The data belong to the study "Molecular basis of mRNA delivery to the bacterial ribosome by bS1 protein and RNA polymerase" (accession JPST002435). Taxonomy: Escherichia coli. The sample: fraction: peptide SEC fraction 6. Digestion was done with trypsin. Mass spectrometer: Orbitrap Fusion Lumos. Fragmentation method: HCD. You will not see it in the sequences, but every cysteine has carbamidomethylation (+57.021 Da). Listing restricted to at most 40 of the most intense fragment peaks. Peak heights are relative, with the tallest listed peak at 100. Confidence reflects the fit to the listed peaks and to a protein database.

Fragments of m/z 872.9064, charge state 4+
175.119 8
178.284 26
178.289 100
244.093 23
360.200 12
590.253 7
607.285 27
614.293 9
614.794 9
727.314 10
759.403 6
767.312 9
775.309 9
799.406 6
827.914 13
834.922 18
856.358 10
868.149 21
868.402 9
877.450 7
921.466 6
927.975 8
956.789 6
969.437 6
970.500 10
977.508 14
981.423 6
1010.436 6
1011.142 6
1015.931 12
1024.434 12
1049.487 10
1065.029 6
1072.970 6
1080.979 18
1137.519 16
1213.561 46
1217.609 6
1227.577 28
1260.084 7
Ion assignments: 175.119: y1+ +R, 360.200: y3+ +AN, 590.253: y5+ +DD, 727.314: y6+ +H, 856.358: y7+ +E, 969.437: y8+ +L, 1213.561: y10+ +PF, 607.285: y10++, 799.406: y14++, 827.914: y15++ +G, 877.450: y16++ +V, 970.500: y18++ +VS, 956.789: y26+++, 1011.142: y27+++ +Y, 1049.487: y28+++ +D, 244.093: b2+ +DQ, 868.402: p-H2O++++
Assignment: DQVDYM[Oxidation]DVSTQQVVSVGASLIPFLEHDDANR, carrying an aluminium ion in place of three protons (+23.958 Da) at an undetermined site
Certainty: 90%